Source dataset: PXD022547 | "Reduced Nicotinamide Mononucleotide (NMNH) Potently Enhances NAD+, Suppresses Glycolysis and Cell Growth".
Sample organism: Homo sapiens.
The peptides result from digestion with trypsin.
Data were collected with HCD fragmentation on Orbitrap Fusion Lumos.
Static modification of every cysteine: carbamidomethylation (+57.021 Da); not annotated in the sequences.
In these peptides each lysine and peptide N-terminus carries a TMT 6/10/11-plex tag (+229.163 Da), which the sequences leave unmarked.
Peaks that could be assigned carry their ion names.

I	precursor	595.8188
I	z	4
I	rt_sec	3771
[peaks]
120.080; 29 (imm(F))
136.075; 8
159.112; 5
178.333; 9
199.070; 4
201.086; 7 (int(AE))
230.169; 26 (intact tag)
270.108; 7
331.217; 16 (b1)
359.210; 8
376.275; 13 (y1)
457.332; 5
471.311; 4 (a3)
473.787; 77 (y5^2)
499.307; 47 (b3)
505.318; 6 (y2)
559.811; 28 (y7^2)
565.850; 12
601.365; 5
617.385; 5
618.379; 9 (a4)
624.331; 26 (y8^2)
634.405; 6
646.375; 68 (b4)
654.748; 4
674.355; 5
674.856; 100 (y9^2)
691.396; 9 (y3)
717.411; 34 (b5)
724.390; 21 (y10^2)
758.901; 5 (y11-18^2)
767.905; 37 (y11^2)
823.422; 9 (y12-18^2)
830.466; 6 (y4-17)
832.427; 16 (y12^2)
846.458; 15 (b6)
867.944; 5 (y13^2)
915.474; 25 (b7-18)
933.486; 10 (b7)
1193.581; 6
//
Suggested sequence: TPAFAESVTEGDVRWEK, probability 0.99
PTMs: only the fixed ones
Cleavages seen: 13 of 16
Residues whose order the peaks leave open: P2-A3, G11-D12, V13-R14